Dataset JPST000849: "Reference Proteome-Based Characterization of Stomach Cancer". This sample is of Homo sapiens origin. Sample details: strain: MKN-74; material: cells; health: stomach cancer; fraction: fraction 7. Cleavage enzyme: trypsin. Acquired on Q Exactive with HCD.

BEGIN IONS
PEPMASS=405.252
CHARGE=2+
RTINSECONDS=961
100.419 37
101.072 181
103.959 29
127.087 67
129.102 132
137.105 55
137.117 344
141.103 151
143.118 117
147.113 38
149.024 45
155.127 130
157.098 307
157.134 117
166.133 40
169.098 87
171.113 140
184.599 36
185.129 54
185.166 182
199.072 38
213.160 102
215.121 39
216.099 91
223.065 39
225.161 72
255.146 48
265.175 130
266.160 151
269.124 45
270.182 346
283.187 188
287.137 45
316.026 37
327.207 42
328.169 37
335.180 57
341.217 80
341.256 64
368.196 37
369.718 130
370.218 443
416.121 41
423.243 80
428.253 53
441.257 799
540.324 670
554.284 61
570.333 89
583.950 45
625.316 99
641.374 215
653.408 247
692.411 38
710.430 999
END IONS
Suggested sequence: VGLVASQK[Label:13C(6)15N(2)] (confident, 99%)
PTMs: a heavy SILAC label on K8 | Elemental formula: C29[13C]6H64N8[15N]2O11 | Intensity explained: 75% | From protein: Lysosomal acid glucosylceramidase (GBA1, P04062) | Neutral mass: 808.489 Da
Assignments:
710.430  y7+
441.257  y4+
540.324  y5+
370.218  y3+
270.182  b3+
137.117  y1-H2O+
157.098  b2+
653.408  y6+
283.187  y2+
185.166  internal LV-CO
101.072  imm(Q)
266.160  y2-NH3+
171.113  internal GL
129.102  a2+
265.175  y2-H2O+
155.127  y1+
143.118  internal GL-CO
213.160  internal LV
216.099  internal SQ
423.243  y4-H2O+
341.217  internal GLVA
269.124  internal ASQ-H2O
287.137  internal ASQ
327.207  y6++